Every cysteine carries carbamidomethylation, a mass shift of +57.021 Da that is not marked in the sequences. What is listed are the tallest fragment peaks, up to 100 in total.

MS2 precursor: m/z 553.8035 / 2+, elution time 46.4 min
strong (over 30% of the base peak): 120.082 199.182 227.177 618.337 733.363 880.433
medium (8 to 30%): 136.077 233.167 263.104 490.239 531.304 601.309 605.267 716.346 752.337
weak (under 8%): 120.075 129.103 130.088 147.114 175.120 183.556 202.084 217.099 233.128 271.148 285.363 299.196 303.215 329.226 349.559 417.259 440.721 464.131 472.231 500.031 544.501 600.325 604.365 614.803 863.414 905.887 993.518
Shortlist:
1. LLFDSNNRK: near certain, 99%
Molecular formula: C48H79N15O15; Precursor error: +4.0 ppm; Share of listed intensity explained: 77%; Neutral mass: 1105.592 Da
Interpreted peaks:
120.082: immonium F
129.103: y1-18
130.088: y1-17
147.114: y1
199.182: a2
202.084: int(SN)
227.177: b2
263.104: int(FD)
303.215: y2
417.259: y3
440.721: y7(2+)
472.231: int(SNNR)
531.304: y4
600.325: y5-18
601.309: y5-17
618.337: y5
733.363: y6
863.414: y7-17
880.433: y7
993.518: y8

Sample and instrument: Sample organism: Homo sapiens. Fragment ions were generated by HCD.